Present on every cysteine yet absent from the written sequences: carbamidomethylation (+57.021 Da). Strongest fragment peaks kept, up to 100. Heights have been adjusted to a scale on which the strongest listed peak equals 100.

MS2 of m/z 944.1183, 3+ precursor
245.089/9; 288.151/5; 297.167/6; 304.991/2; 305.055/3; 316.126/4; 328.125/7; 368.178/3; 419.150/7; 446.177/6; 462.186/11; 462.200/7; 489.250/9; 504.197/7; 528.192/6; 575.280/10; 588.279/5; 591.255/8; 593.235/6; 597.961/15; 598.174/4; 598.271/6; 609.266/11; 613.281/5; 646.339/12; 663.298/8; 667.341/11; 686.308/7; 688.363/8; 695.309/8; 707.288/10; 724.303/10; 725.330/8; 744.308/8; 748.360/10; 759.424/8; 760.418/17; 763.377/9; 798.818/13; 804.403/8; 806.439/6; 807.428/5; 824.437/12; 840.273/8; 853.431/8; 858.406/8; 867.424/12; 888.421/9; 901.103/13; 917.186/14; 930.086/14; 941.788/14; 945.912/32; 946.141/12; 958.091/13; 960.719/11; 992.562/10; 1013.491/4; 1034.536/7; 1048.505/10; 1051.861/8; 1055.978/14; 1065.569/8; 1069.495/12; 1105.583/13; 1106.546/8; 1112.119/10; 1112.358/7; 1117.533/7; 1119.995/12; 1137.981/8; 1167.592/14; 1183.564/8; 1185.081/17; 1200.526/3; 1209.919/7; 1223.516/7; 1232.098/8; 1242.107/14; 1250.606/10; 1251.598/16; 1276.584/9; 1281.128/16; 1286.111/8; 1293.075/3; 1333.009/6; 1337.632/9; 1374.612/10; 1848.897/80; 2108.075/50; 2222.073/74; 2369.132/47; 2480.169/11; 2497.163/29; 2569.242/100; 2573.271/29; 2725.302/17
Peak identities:
| m/z | ion |
|---|---|
| 646.339 | y5+ |
| 759.424 | y6+ +L |
| 867.424 | y14++ |
| 2108.075 | y17+ +FIN |
| 2222.073 | y18+ +N |
| 2369.132 | y19+ +F |
| 1185.081 | y19++ |
| 2569.242 | y21+ +AE |
| 462.200 | b4+ |
| 609.266 | b5+ +F |
| 858.406 | y14-H2O++ |
| 2480.169 | y20-H2O+ |
| 1276.584 | y21-NH3++ |
| 245.089 | b2-NH3+ |
| 316.126 | b3-NH3+ |
| 591.255 | b5-H2O+ |
Match: NFAEFNFINEQNSEIHHLQEEIK, probability 0.90
Modified residues: none
Formula: C126H184N34O41
Theoretical neutral mass: 2829.3358 Da
Matched intensity: 31%
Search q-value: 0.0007
Source protein: Outer dynein arm-docking complex subunit 1 (Odad1, Q3UX62)
Organism: Mus musculus
Residues the ladder does not order: N1-F2, A3-E4, F7-N9, E10-H17, Q19-K23

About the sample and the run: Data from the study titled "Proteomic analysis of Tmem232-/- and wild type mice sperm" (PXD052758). The specimen is from Mus musculus. Recorded for this sample: material: sperm from caudal epididymis; time: 8 weeks old; multiplexed genotypes: Tmem232 knockout and wild type. Digestion protease: trypsin. Data acquired on timsTOF Pro. Peaks come from MaxQuant's processed lists, in which most multiply charged fragments are given as 1+.